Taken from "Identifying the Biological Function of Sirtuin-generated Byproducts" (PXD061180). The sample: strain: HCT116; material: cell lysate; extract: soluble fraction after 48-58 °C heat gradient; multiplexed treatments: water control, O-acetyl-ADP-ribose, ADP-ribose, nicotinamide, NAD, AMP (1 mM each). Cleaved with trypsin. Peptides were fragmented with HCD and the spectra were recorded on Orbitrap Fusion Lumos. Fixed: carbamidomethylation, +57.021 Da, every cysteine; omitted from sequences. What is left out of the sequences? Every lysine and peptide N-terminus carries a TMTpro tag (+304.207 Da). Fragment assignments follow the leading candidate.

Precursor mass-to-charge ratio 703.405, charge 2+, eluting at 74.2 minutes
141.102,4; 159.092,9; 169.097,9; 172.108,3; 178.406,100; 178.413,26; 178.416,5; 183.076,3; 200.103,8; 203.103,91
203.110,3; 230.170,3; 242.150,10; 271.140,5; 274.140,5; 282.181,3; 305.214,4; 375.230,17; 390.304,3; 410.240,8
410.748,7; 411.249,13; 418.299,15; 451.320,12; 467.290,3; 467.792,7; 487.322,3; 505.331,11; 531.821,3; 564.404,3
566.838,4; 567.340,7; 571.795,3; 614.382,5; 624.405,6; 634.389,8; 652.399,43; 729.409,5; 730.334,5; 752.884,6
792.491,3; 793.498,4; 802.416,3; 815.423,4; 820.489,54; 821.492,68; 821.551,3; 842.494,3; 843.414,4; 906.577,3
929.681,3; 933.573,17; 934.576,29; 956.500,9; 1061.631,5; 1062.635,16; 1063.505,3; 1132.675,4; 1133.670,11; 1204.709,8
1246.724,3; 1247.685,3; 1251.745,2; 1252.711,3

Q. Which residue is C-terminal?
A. S, serine.

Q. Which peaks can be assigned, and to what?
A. {"y(2) +PS": 203.103, "y(3) +A": 274.140, "b(1) +I": 418.299, "b(2) +S": 505.331, "b(3) +F": 652.399, "b(5) +PA": 820.489, "b(6) +I": 933.573, "b(7) +Q": 1061.631, "b(8) +A": 1132.675, "b(2)-H2O": 487.322, "b(3)-H2O": 634.389, "a(1)": 390.304, "a(3)": 624.405, "a(5)": 792.491, "internal-QAA": 271.140, "internal-PAI": 282.181, "internal-PAIQ": 410.240, "intact tag": 305.214}

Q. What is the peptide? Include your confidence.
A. {"ISFPAIQAAPS": "secure, 99%"}